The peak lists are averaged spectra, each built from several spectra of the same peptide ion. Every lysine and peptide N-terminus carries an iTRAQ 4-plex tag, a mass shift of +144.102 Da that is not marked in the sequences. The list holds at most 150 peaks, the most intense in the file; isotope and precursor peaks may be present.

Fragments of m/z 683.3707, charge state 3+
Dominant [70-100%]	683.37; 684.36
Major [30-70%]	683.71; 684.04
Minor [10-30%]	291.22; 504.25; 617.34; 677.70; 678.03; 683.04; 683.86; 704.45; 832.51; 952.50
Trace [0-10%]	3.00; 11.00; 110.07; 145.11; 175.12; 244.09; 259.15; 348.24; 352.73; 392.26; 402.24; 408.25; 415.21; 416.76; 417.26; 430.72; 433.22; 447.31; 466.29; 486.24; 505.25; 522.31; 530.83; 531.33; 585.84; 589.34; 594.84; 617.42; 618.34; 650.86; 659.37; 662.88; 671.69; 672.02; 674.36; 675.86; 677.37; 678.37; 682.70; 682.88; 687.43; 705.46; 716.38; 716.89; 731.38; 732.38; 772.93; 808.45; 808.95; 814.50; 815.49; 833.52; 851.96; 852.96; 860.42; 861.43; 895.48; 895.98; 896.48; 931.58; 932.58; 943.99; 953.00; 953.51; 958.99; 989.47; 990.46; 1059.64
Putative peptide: NSSALNEEQVQSGIKR - confident
Modified residues: only the fixed ones; Calculated monoisotopic mass: 2047.0902 Da; Share of listed intensity explained: 82%; Backbone bonds with an ion: 14 of 15; Order taken from the database: G13-I14
What each peak is: 175.12 = y1 | 447.31 = y2 | 617.42 = y4 | 704.45 = y5 | 352.73 = y5++ | 832.51 = y6 | 416.76 = y6++ | 931.58 = y7 | 466.29 = y7++ | 1059.64 = y8 | 594.84 = y9++ | 659.37 = y10++ | 716.38 = y11++ | 772.93 = y12++ | 808.45 = y13++ | 851.96 = y14++ | 895.48 = y15++ | 259.15 = b1 | 433.22 = b3 | 504.25 = b4 | 617.34 = b5 | 731.38 = b6 | 860.42 = b7 | 989.47 = b8 | 687.43 = y5-NH3 | 814.50 = y6-H2O | 815.49 = y6-NH3 | 408.25 = y6-NH3++ | 585.84 = y9-H2O++ | 415.21 = b3-H2O | 486.24 = b4-H2O | 589.34 = a5 | 677.37 = precursor-H2O+++ | 677.70 = precursor-NH3+++ | 683.37 = precursor+++ | 244.09 = int NE | 145.11 = tag ion | 417.26 = y6++ isotope | 505.25 = b4 isotope | 618.34 = b5 isotope | 678.03 = precursor-NH3+++ isotope | 678.37 = precursor-NH3+++ 2nd isotope | 683.71 = precursor+++ isotope | 684.04 = precursor+++ 2nd isotope | 684.36 = precursor+++ 3rd isotope | 705.46 = y5 isotope | 716.89 = y11++ isotope | 732.38 = b6 isotope | 808.95 = y13++ isotope | 833.52 = y6 isotope | 861.43 = b7 isotope | 895.98 = y15++ isotope | 896.48 = y15++ 2nd isotope | 932.58 = y7 isotope | 990.46 = b8 isotope

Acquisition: Origin (species): Plasmodium falciparum. The experiment used HCD for fragmentation.